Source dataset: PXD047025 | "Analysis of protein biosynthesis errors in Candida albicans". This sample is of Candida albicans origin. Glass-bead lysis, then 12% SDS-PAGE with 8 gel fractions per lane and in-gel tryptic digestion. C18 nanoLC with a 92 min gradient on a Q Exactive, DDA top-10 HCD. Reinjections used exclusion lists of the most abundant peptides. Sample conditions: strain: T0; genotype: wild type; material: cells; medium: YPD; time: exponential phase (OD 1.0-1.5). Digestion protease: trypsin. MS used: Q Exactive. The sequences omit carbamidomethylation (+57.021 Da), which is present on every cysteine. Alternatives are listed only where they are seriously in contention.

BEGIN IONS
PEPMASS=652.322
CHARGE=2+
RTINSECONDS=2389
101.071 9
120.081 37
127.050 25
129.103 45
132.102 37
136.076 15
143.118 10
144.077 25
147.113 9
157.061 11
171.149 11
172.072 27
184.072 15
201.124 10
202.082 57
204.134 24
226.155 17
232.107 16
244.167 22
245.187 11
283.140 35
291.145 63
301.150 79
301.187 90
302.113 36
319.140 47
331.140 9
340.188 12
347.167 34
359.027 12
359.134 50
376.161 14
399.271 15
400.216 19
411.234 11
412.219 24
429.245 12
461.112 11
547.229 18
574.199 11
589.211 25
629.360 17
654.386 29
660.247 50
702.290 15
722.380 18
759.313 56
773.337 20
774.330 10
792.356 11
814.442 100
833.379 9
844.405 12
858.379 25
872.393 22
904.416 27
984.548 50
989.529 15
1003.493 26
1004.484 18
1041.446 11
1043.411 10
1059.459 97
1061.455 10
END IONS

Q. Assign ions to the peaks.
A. 132.102 y(1) +L; 245.187 y(2) +L; 1003.493 y(9); 202.082 b(2) +NS; 301.150 b(3) +V; 400.216 b(4) +V; 1059.459 b(10); 184.072 b(2)-H2O; 283.140 b(3)-H2O; 1041.446 b(10)-H2O; 461.112 DDDD internal

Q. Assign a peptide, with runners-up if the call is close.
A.
#1 NSVVAKDDDDLL (99%)

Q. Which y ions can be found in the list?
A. y1, y2 and y9.

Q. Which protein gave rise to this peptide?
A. Uncharacterized protein (CAALFM_CR01350CA, Q5A9E7), residues 282 to 293.